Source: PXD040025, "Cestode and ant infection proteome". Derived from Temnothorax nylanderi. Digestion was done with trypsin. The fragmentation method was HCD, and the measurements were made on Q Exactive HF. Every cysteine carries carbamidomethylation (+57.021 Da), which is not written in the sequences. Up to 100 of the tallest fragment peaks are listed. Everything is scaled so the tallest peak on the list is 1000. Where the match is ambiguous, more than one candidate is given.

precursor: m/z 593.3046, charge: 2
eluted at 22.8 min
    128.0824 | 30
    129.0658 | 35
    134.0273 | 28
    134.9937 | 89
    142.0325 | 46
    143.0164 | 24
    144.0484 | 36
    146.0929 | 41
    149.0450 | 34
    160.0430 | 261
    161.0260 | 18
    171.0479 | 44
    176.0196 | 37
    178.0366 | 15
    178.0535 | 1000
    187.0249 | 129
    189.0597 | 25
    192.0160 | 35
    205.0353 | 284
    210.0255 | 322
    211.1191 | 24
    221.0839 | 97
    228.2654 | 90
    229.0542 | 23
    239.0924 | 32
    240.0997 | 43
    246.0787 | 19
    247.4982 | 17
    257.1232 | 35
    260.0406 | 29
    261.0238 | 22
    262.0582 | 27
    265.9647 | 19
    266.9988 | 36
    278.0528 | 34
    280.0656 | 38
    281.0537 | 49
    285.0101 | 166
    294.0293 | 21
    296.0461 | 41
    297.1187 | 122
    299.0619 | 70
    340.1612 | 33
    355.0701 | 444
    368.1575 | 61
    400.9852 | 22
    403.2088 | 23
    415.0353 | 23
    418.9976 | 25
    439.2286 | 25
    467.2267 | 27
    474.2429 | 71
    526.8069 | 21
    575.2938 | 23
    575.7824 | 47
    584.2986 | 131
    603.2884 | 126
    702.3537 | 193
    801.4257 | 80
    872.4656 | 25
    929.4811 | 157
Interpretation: QQGAVVEAGGNR (secure)
PTMs: none | Calculated monoisotopic mass: 1184.5898 Da | Precursor mass error: +4.1 ppm | Intensity explained: 21% | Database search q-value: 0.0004 | Precursor neutral mass: 1184.595 Da
Peaks accounted for: 403.2088 [y4], 474.2429 [y5 +A], 603.2884 [y6 +E], 702.3537 [y7 +V], 801.4257 [y8 +V], 872.4656 [y9 +A], 929.4811 [y10 +G], 257.1232 [b2 +QQ], 240.0997 [b2-17], 297.1187 [b3-17], 368.1575 [b4-17], 467.2267 [b5-17], 584.2986 [p-18^2]